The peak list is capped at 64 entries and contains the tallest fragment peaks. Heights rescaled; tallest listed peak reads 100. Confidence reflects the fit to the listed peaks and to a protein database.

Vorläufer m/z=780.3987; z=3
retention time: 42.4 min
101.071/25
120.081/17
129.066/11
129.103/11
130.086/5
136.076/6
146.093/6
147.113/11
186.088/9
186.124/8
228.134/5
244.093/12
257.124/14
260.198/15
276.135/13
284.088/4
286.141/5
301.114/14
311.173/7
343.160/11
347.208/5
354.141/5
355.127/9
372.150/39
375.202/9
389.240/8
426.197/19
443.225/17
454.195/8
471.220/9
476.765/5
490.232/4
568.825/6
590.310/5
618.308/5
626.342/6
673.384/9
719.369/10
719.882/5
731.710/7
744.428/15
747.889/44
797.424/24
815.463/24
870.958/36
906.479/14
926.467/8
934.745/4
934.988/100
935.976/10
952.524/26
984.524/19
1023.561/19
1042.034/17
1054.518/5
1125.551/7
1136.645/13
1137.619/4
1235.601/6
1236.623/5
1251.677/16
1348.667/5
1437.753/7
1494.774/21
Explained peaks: {"101.071": "a2", "120.081": "immonium F", "129.066": "b2", "129.103": "y1-18", "130.086": "y1-17", "147.113": "y1", "186.088": "internal GQ", "228.134": "internal NI", "244.093": "internal QD", "257.124": "b3", "260.198": "y2", "276.135": "internal GAF", "301.114": "internal GQD", "343.160": "internal QDV", "354.141": "b4-18", "355.127": "b4-17", "372.150": "b4", "375.202": "internal VGAF", "389.240": "y3", "443.225": "a5", "454.195": "b5-17", "471.220": "b5", "476.765": "y9^2+", "568.825": "y11^2+", "626.342": "y12^2+", "673.384": "y6", "744.428": "y7", "747.889": "y14^2+", "797.424": "y15^2+", "815.463": "y8", "870.958": "y16^2+", "906.479": "y17^2+", "926.467": "y18-17^2+", "934.988": "y18^2+", "952.524": "y9", "984.524": "y19^2+", "1023.561": "y10", "1042.034": "y20^2+", "1136.645": "y11", "1251.677": "y12", "1437.753": "y13", "1494.774": "y14"}
Matches:
1. AGQDVGAFVGWDLAHAAGNIELK - 99%
Formula: C105H159N29O32; Calculated monoisotopic mass: 2338.1706 Da; Precursor error: +1.6 ppm; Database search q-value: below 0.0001; Organism: Cellulophaga lytica; Observed mass: 2338.174 Da; Order not shown by the fragments: A1-G2, G18-I20

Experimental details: Species listed for the study: Cellulophaga lytica and Pseudosulfitobacter pseudonitzschiae. The proteins underwent trypsin digestion. Measured on Orbitrap Exploris 480 (HCD).